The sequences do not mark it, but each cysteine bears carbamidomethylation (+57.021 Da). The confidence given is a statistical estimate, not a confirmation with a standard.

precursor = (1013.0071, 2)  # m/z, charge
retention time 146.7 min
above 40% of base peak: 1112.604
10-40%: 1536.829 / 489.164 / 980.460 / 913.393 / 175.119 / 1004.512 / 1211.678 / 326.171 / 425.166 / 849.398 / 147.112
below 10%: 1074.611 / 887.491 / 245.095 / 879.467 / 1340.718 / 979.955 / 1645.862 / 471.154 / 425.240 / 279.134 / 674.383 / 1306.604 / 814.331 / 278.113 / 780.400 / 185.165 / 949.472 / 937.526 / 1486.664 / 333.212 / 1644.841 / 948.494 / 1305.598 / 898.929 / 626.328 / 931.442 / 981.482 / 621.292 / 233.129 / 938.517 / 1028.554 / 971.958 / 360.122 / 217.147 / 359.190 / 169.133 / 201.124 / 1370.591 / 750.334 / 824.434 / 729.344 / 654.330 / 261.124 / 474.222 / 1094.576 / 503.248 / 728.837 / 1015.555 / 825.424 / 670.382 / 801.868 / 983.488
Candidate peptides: {"M(+15.99)PDEPVEVPGAGGVGGAGVVSK": "99%"}
Formula: C86H141N23O31S
Calculated monoisotopic mass: 2023.9885 Da
Error: +5.5 ppm
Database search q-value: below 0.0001
Organism: Danio rerio
Matched peaks: 147.112: y1; 245.095: b2; 326.171: EPV internal; 333.212: y3; 360.122: b3; 425.166: b4-CH4SO; 425.240: PVEV internal; 471.154: b4-H2O; 489.164: b4; 674.383: y8; 750.334: b7-CH4SO; 814.331: b7; 824.434: y19-H2O++; 849.398: b8-CH4SO; 887.491: y11; 913.393: b8; 1015.555: y13; 1112.604: y14; 1211.678: y15; 1340.718: y16; 1536.829: y18

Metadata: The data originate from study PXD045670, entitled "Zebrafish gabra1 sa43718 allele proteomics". This sample is of Danio rerio origin. Experimental condition: material: whole brain homogenate. The digest was prepared with trypsin. Acquisition was done on Q Exactive.